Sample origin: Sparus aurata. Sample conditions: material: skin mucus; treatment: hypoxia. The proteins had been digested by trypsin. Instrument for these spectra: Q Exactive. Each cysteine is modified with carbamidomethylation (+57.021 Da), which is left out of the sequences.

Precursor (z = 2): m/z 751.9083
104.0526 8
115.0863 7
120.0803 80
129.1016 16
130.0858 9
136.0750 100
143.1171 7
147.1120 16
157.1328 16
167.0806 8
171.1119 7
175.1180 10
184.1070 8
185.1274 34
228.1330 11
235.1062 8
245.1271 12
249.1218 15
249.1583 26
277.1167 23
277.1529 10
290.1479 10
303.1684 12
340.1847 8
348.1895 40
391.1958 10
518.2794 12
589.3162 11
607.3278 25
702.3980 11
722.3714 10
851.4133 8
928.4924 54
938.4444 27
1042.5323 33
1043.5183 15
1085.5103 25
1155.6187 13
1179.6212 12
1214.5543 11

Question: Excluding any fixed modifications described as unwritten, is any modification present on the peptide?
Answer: No, nothing to report.

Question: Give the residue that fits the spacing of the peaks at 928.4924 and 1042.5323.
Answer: They sit 114.0399 apart, and that matches asparagine (N) (residue mass 114.0429).

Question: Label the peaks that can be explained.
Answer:
y(1) +K 147.1120
y(4) +LEE 518.2794
y(5) +A 589.3162
y(6) +L 702.3980
y(8) +PE 928.4924
y(9) +N 1042.5323
y(10) +I 1155.6187
b(2) +IA 185.1274
b(3) +Y 348.1895
y(1)-H2O 129.1016
y(1)-NH3 130.0858
a(2) 157.1328
IN internal 228.1330
AY internal 235.1062
YI-CO internal 249.1583
YI internal 277.1529
PEL internal 340.1847
YIN internal 391.1958
imm Y 136.0750

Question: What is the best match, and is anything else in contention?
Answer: IAYINPELALEEK (99%)

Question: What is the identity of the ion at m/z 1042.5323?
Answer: The signal at m/z 1042.5323 corresponds to y(9), namely the last 9 residues (NPELALEEK), charge 1+.

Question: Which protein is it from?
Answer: Stress-induced-phosphoprotein 1 (STIP1, A0A671U2K8), residues 379 to 391.